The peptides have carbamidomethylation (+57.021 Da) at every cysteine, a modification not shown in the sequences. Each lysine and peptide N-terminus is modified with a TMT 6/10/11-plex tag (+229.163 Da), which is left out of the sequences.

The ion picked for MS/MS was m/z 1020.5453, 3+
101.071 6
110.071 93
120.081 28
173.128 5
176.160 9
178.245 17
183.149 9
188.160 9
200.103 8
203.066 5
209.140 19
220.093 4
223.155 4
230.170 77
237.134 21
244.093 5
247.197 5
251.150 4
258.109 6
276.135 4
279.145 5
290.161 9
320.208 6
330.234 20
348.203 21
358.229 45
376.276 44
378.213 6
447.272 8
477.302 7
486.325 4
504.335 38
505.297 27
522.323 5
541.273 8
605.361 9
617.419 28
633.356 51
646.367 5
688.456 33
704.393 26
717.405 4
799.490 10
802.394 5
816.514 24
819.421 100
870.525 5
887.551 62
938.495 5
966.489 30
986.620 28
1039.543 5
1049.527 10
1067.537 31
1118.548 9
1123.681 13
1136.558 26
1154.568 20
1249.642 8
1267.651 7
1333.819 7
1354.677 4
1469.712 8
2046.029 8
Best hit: QFQADFTSLSDQEPLHVAQALQK
Confidence: secure
Also possible: none in contention
Modifications: only the fixed ones | Molecular formula: C131[13C]8H217N33[15N]2O42 | Monoisotopic mass: 3058.6129 Da | Precursor mass error: +0.4 ppm | Explained intensity: 90% | Cleavages seen: 20 of 22 | Residues the ladder does not order: Q12-E13, P14-L15
Peaks accounted for: 101.071: Imm-Q; 110.071: Imm-H; 120.081: Imm-F; 200.103: internal-QA; 203.066: internal-SD; 209.140: internal-HV-CO; 223.155: internal-LH-CO; 230.170: cleaved tag; 237.134: internal-HV; 244.093: internal-DQ; 251.150: internal-LH; 258.109: internal-QE; 276.135: internal-FQ; 330.234: a1; 348.203: internal-PLH; 358.229: b1; 376.276: y1; 447.272: internal-PLHV; 477.302: a2; 486.325: y2-H2O; 504.335: y2; 505.297: b2; 605.361: a3; 617.419: y3; 633.356: b3; 646.367: internal-PLHVAQ; 688.456: y4; 704.393: b4; 799.490: y5-NH3; 802.394: b5-NH3; 816.514: y5; 819.421: b5; 870.525: y6-NH3; 887.551: y6; 938.495: a6; 966.489: b6; 986.620: y7; 1039.543: a7; 1049.527: b7-H2O; 1067.537: b7; 1123.681: y8; 1136.558: b8-H2O; 1154.568: b8; 1249.642: b9-H2O; 1267.651: b9; 1333.819: y10; 1354.677: b10; 1469.712: b11

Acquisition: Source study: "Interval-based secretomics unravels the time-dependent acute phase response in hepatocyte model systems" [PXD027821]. The sample material stems from Homo sapiens. Conditions of this sample: material: secretome (cell culture supernatant). Digestion protease: trypsin. For these measurements the instrument was Q Exactive.